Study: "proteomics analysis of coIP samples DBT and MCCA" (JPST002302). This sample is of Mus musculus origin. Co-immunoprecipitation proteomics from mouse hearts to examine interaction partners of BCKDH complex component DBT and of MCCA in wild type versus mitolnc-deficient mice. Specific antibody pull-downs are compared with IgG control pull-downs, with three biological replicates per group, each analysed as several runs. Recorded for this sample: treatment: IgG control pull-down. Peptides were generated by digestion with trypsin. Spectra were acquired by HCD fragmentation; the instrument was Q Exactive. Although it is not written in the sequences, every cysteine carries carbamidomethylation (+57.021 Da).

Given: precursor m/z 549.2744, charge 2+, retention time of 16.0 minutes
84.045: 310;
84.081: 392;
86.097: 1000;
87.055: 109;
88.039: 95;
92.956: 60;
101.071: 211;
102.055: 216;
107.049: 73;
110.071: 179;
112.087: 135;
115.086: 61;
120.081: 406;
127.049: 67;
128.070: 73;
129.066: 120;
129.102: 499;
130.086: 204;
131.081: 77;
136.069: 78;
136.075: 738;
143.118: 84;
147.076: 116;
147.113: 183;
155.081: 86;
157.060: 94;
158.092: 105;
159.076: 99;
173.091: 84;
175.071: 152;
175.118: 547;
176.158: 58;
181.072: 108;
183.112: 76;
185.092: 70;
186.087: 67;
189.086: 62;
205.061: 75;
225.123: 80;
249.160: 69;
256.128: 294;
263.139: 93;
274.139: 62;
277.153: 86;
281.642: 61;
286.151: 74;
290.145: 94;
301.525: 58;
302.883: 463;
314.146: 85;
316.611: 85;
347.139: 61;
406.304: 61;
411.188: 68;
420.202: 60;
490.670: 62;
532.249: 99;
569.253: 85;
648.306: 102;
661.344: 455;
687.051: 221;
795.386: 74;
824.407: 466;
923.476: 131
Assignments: {"175.118": "y1 +R", "420.202": "y3 +MN", "661.344": "y5 +LQ", "824.407": "y6 +Y", "923.476": "y7 +V", "175.071": "b2 +SS", "274.139": "b3 +V", "158.092": "y1-NH3", "157.060": "b2-H2O", "256.128": "b3-H2O", "147.076": "a2", "84.045": "immonium Q-NH3", "86.097": "immonium L/I", "87.055": "immonium N", "101.071": "immonium Q", "112.087": "immonium R-NH3", "136.075": "immonium Y"}
Leading candidate: SSVYLQMNR
Est. probability: 95%
Other candidates: none close
Modifications: none | Elemental formula: C46H76N14O15S | Mass error: +0.7 ppm | Intensity explained: 47% | Backbone bonds with an ion: 5 of 8 | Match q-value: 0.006 | From protein: JH-Cdelta locus (Q61750) | Protein's organism: Mus musculus | Precursor neutral mass: 1096.534 Da | Order taken from the database: L5-Q6, M7-N8